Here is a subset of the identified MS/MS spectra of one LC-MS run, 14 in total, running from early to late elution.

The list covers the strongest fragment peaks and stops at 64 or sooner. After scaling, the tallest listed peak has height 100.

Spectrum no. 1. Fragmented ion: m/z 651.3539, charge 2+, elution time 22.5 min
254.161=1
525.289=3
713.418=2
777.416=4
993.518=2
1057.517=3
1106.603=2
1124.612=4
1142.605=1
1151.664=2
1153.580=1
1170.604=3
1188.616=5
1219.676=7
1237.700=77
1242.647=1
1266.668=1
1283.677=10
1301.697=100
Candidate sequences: {"RPRDKQM(ox)ELL": "90%"}
Precursor mass error: +0.8 ppm
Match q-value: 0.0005
Organism: Homo sapiens
Measured neutral mass: 1300.693 Da
Fragment assignments: 254.161: b2; 525.289: b4; 713.418: y6-CH4SO; 777.416: y6; 993.518: b8-CH4SO; 1057.517: b8; 1106.603: b9-CH4SO; 1142.605: a9; 1153.580: b9-NH3; 1170.604: b9; 1301.697: prec

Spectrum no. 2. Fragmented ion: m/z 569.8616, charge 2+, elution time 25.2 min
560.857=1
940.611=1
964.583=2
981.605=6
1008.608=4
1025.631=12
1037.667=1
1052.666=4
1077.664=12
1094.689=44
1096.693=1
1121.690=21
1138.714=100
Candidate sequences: {"TPRRRIINL": "90%"}
Precursor mass error: -0.7 ppm
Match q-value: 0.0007
Organism: Homo sapiens
Measured neutral mass: 1137.709 Da
Fragment assignments: 560.857: prec-H2O²⁺; 940.611: y7; 1037.667: y8; 1138.714: prec

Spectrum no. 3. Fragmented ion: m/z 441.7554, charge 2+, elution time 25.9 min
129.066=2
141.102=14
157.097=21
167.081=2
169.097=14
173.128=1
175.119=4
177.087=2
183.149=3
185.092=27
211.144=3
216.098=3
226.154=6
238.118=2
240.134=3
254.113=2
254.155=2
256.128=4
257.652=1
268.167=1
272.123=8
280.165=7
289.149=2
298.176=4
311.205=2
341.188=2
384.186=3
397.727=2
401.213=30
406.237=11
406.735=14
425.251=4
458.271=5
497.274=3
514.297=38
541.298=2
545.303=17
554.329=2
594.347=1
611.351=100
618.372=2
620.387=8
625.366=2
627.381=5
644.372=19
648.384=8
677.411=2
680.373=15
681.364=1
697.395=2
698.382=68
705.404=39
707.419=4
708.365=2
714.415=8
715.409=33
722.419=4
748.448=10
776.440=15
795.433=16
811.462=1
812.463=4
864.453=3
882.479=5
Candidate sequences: {"APSLPKQAA": "99%"}
Precursor mass error: -0.9 ppm
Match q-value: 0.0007
Organism: Homo sapiens
Measured neutral mass: 881.496 Da
Fragment assignments: 141.102: a2; 169.097: b2; 238.118: b3-H2O; 256.128: b3; 257.652: y5²⁺; 272.123: y3-NH3; 280.165: internal PSL-H2O; 289.149: y3; 298.176: internal PSL; 397.727: y8-NH3²⁺; 406.237: y8²⁺; 425.251: internal PKQA; 497.274: y5-NH3; 514.297: y5; 627.381: y6; 714.415: y7; 722.419: b7; 811.462: y8

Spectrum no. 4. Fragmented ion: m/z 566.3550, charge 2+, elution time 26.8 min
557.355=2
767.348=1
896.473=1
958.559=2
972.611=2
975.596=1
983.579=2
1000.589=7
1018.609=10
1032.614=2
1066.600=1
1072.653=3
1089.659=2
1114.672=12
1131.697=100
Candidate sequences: {"RPRKVISYL": "90%"}
Precursor mass error: +2.7 ppm
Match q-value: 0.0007
Organism: Homo sapiens
Measured neutral mass: 1130.695 Da
Fragment assignments: 557.355: prec-H2O²⁺; 958.559: y8-NH3; 972.611: a8; 975.596: y8; 983.579: b8-NH3; 1000.589: b8; 1131.697: prec

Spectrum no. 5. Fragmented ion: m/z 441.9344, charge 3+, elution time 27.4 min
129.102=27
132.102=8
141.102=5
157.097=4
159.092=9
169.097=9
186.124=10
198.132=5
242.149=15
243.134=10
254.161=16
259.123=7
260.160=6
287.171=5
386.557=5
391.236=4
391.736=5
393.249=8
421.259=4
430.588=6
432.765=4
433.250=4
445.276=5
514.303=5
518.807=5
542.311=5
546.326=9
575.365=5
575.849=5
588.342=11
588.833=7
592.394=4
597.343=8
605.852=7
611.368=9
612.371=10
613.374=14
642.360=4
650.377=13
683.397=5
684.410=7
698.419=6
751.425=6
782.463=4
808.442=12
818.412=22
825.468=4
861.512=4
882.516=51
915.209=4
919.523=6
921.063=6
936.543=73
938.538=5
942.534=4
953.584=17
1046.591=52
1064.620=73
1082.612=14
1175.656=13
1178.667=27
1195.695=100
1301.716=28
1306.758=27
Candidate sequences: {"KPRPLWTGKQI": "99%"}
Precursor mass error: -0.7 ppm
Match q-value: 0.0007
Organism: Homo sapiens
Measured neutral mass: 1322.781 Da
Fragment assignments: 132.102: y1; 159.092: imm(W); 186.124: internal GK; 242.149: y2-H2O; 243.134: y2-NH3; 254.161: internal PR; 260.160: y2; 287.171: internal TGK; 445.276: y4; 546.326: y5; 575.365: b5-NH3; 588.342: b10-NH3²⁺; 592.394: b5; 650.377: internal PRPLW; 751.425: internal PRPLWT; 861.512: b7-H2O; 919.523: b8-NH3; 936.543: b8; 942.534: y8; 1064.620: b9; 1175.656: b10-NH3; 1178.667: y10-NH3; 1195.695: y10

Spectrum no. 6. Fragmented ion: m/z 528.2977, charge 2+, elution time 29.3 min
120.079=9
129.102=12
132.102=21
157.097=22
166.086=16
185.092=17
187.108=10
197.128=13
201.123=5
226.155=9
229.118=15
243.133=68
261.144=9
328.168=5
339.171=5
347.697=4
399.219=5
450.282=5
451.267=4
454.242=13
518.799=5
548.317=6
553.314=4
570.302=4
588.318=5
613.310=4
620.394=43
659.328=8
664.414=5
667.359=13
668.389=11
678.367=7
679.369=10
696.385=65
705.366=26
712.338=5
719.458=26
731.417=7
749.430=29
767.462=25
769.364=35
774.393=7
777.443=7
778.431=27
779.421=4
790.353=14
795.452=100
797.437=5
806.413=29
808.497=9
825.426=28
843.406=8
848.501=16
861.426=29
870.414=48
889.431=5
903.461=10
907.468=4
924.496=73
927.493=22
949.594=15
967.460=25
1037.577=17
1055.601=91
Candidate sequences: {"KPKNPMVEL": "99%"}
Precursor mass error: -3.5 ppm
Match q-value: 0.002
Organism: Homo sapiens
Measured neutral mass: 1054.581 Da
Fragment assignments: 132.102: y1; 226.155: b2; 243.133: y2-H2O; 261.144: y2; 328.168: internal PMV; 450.282: b4-H2O; 451.267: b4-NH3; 454.242: b8-NH3²⁺; 548.317: b5-NH3; 667.359: internal PKNPMV; 668.389: a6; 696.385: b6; 767.462: a7; 777.443: b7-H2O; 778.431: b7-NH3; 795.452: b7; 907.468: b8-NH3; 924.496: b8; 927.493: y8
Probable co-eluting peptide: SPTGGRM(ox)SVF [z=2] - 166.086: y1; 185.092: b2; 769.364: y7; 790.353: b8; 870.414: y8; 967.460: y9

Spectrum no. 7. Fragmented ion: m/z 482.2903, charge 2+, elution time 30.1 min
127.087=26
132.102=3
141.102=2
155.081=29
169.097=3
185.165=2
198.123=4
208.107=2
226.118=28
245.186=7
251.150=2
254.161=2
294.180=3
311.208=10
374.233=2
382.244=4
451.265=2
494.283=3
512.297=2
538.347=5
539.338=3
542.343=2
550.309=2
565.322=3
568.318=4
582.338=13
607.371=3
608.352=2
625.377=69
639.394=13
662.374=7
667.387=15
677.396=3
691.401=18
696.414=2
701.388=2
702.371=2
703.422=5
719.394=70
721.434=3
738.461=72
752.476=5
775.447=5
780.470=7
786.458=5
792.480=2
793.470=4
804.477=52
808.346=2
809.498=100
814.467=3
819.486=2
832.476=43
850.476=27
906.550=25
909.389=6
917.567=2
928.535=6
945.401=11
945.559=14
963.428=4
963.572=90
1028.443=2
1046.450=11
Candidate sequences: {"GPALSRHLL": "99%"}
Precursor mass error: -0.1 ppm
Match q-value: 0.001
Organism: Homo sapiens
Measured neutral mass: 962.566 Da
Fragment assignments: 127.087: a2; 132.102: y1; 141.102: internal PA-CO; 155.081: b2; 169.097: internal PA; 198.123: a3; 208.107: b3-H2O; 226.118: b3; 245.186: y2; 251.150: internal HL; 382.244: y3; 494.283: internal LSRH; 538.347: y4; 582.338: b6; 607.371: y5-H2O; 608.352: y5-NH3; 625.377: y5; 662.374: internal PALSRH; 691.401: a7; 701.388: b7-H2O; 702.371: b7-NH3; 719.394: b7; 721.434: y6-NH3; 738.461: y6; 809.498: y7; 814.467: b8-H2O; 832.476: b8; 906.550: y8; 963.572: prec

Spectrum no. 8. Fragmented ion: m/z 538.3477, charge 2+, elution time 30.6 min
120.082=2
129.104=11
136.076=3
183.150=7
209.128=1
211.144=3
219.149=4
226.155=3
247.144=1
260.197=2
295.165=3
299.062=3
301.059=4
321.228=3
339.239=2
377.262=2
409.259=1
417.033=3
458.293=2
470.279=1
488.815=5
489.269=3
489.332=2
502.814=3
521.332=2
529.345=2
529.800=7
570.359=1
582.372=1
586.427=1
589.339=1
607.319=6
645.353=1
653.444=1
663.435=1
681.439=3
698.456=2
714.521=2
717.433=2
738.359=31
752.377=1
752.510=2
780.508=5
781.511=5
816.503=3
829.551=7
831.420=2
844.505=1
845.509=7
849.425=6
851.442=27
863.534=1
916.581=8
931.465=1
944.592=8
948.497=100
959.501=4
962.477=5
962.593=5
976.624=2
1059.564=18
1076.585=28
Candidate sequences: {"VFDKVKVKI": "90%"}
Precursor mass error: +0.7 ppm
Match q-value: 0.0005
Organism: Homo sapiens
Measured neutral mass: 1074.681 Da
Fragment assignments: 120.082: imm(F); 219.149: a2; 247.144: b2; 260.197: y2; 488.815: y8²⁺; 529.345: prec-H2O²⁺; 586.427: y5; 589.339: b5; 714.521: y6; 717.433: b6; 816.503: b7; 829.551: y7; 944.592: b8; 976.624: y8
Probable co-eluting peptide: KPIMFRGEV [z=2] - 226.155: b2; 339.239: b3; 470.279: b4; 607.319: y5; 738.359: y6; 851.442: y7; 948.497: y8

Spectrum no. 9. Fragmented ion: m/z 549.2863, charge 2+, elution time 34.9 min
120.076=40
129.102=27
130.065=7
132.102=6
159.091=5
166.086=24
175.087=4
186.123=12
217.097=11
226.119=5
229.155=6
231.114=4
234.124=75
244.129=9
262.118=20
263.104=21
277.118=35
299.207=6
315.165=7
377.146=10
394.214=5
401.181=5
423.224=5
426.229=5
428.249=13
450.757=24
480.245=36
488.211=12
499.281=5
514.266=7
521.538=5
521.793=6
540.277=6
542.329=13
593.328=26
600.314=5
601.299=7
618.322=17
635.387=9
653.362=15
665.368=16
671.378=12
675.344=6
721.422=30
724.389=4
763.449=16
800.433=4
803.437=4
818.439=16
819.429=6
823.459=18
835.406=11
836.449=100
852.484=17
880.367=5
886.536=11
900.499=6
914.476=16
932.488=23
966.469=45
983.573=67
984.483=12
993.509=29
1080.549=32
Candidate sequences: {"NFDKIGKEF": "99%"}
Precursor mass error: +2.5 ppm
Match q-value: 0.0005
Organism: Homo sapiens
Measured neutral mass: 1096.558 Da
Fragment assignments: 166.086: y1; 186.123: internal GK; 234.124: a2; 244.129: internal DK; 262.118: b2; 263.104: internal FD; 277.118: y2-H2O; 299.207: internal KIG; 315.165: internal GKE; 377.146: b3; 423.224: y3; 428.249: internal IGKE; 480.245: y4; 488.211: b4-NH3; 540.277: prec-H2O²⁺; 593.328: y5; 600.314: b5-H2O; 601.299: b5-NH3; 618.322: b5; 675.344: b6; 721.422: y6; 803.437: b7; 818.439: y7-H2O; 819.429: y7-NH3; 836.449: y7; 914.476: b8-H2O; 932.488: b8

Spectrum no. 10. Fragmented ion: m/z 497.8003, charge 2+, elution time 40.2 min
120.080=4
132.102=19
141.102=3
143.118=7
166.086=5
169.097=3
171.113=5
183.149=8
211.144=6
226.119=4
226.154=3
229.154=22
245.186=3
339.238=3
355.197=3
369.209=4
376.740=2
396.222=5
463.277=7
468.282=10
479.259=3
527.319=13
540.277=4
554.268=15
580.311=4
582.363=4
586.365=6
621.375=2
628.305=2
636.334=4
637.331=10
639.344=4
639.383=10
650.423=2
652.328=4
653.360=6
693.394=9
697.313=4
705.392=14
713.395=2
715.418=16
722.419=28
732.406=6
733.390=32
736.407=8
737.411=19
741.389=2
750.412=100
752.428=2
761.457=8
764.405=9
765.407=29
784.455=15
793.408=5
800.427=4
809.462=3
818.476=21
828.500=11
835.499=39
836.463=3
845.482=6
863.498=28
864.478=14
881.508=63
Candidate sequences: {"LPKEPQGII": "99%"}
Precursor mass error: +0.2 ppm
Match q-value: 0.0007
Organism: Homo sapiens
Measured neutral mass: 993.586 Da
Fragment assignments: 132.102: y1; 143.118: internal GI-CO; 171.113: internal GI; 183.149: a2; 211.144: b2; 226.119: internal PQ; 226.154: internal PK; 245.186: y2; 339.238: b3; 355.197: internal PKE; 396.222: internal PQGI; 468.282: b4; 527.319: y5; 580.311: internal PKEPQ; 637.331: internal PKEPQG; 693.394: b6; 722.419: a7; 732.406: b7-H2O; 733.390: b7-NH3; 750.412: b7; 784.455: y7; 835.499: a8; 845.482: b8-H2O; 863.498: b8; 864.478: y8-NH3; 881.508: y8

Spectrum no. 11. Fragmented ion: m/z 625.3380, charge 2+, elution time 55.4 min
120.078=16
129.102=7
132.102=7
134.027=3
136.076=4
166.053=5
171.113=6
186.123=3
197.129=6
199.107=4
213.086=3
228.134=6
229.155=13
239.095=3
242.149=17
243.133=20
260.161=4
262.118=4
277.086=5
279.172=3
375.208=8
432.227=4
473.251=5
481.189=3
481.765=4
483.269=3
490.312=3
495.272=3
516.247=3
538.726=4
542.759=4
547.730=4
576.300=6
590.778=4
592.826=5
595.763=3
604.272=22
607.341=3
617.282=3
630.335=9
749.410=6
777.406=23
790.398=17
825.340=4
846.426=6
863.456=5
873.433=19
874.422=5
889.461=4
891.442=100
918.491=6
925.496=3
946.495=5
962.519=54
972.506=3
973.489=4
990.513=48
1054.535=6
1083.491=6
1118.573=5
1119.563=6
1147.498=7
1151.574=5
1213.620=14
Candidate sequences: {"TPRQFFNVQL": "99%"}
Precursor mass error: -0.0 ppm
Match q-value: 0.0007
Organism: Homo sapiens
Measured neutral mass: 1248.661 Da
Fragment assignments: 120.078: imm(F); 132.102: y1; 171.113: a2; 199.107: b2; 228.134: internal VQ; 242.149: y2-H2O; 243.133: y2-NH3; 260.161: y2; 262.118: internal FN; 483.269: b4; 630.335: b5; 749.410: a6; 777.406: b6; 790.398: internal PRQFFN; 863.456: a7; 873.433: b7-H2O; 874.422: b7-NH3; 891.442: b7; 962.519: a8; 972.506: b8-H2O; 973.489: b8-NH3; 990.513: b8; 1118.573: b9

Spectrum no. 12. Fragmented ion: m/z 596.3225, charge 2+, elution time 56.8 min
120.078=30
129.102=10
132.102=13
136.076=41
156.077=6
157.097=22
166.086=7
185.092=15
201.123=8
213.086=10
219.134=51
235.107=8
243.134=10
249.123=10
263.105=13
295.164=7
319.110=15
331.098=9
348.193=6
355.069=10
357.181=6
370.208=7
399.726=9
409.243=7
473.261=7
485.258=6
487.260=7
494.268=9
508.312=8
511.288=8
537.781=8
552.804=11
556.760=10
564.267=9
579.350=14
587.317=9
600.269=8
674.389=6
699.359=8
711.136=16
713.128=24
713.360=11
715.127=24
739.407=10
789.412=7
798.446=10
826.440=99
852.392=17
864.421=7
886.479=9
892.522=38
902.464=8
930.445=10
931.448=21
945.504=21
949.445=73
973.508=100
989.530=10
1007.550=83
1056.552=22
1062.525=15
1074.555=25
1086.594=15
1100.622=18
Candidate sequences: {"SPDGSRLLFTV": "99%"}
Precursor mass error: +0.8 ppm
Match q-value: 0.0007
Organism: Homo sapiens
Measured neutral mass: 1190.630 Da
Fragment assignments: 120.078: imm(F); 157.097: a2; 185.092: b2; 201.123: y2-H2O; 213.086: internal PD; 219.134: y2; 249.123: internal FT; 348.193: y3-H2O; 357.181: b7²⁺; 487.260: b9²⁺; 537.781: b10²⁺; 552.804: y10²⁺; 587.317: prec-H2O²⁺; 600.269: b6; 713.360: b7; 798.446: a8; 826.440: b8; 892.522: y8; 973.508: b9; 989.530: y9-H2O; 1007.550: y9; 1056.552: b10-H2O; 1074.555: b10; 1086.594: y10-H2O

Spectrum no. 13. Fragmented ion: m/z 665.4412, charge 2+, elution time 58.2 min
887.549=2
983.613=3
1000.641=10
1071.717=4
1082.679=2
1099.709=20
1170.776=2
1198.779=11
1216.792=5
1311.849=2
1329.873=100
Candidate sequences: {"RPRGLPPLLVVL": "90%"}
Precursor mass error: +1.7 ppm
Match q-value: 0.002
Organism: Homo sapiens
Measured neutral mass: 1328.868 Da
Fragment assignments: 887.549: b8; 983.613: b9-NH3; 1000.641: b9; 1071.717: a10; 1082.679: b10-NH3; 1099.709: b10; 1170.776: a11; 1198.779: b11; 1329.873: prec

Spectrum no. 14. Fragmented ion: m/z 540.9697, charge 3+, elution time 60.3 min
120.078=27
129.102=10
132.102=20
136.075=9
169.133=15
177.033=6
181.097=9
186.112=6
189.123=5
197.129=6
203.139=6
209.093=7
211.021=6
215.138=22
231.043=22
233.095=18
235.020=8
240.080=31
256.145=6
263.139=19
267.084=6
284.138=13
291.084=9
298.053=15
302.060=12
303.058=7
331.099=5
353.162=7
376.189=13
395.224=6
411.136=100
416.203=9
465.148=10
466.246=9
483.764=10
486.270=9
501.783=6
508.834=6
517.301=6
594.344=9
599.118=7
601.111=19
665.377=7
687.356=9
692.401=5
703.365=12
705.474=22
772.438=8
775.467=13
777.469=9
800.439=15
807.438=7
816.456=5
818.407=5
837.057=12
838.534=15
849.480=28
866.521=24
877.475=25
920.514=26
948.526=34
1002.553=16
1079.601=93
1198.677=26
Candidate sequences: {"EPPVPVSVLHRFPF": "90%"}
Precursor mass error: +3.0 ppm
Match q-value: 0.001
Organism: Homo sapiens
Measured neutral mass: 1619.887 Da
Fragment assignments: 120.078: imm(F); 209.093: b2-H2O; 263.139: y2; 501.783: y8²⁺; 703.365: y5; 816.456: y6; 1002.553: y8; 1198.677: y10

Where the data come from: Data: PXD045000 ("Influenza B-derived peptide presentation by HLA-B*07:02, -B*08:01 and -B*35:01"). The sample was prepared from Homo sapiens. Conditions of this sample: strain: C1R.B*07:02; material: B-lymphoblastoid cells; genotype: transfected with HLA-B*07:02; treatment: uninfected; extract: HLA class I peptides immunopurified with W6/32 antibody; fraction: pool 7. No digest: the peptides were measured without adding a protease. Tandem mass spectra were obtained on Q Exactive.